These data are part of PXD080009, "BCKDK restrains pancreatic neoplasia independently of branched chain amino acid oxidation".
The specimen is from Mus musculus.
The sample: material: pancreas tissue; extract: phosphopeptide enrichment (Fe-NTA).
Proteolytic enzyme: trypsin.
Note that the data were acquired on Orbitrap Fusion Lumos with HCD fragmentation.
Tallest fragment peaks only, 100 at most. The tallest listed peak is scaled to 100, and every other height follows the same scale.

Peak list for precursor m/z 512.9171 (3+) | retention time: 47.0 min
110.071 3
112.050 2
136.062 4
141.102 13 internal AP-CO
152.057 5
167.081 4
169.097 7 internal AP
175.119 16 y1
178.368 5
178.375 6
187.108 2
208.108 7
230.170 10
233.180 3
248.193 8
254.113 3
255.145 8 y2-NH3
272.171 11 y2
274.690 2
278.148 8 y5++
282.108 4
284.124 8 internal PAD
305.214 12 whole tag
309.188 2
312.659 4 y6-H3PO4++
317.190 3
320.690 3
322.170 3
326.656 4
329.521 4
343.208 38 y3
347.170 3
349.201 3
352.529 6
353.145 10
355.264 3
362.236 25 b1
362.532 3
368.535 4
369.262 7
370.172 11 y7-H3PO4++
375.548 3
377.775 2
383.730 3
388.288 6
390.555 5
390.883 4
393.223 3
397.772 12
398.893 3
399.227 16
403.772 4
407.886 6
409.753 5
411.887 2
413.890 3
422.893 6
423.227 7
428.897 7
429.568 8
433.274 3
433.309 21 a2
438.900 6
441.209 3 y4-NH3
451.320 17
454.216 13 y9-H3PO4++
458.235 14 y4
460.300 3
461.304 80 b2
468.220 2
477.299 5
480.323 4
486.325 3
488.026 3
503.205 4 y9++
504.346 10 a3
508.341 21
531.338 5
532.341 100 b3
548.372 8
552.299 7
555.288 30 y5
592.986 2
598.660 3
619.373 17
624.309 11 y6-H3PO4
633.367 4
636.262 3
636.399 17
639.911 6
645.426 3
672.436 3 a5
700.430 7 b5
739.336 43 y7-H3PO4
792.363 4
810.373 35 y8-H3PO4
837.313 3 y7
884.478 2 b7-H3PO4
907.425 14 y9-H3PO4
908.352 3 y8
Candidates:
1. (+304.21)-GVAPADS(+79.97)PDAPR [0.99]
Modifications: a TMTpro tag on the N-terminus and phosphorylation on S7
Mass error: -0.7 ppm
Share of listed intensity explained: 60%
Bonds covered: 10 of 11
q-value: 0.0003
Taxon: Mus musculus
Precursor neutral mass: 1535.729 Da
Order not shown by the fragments: D6-S7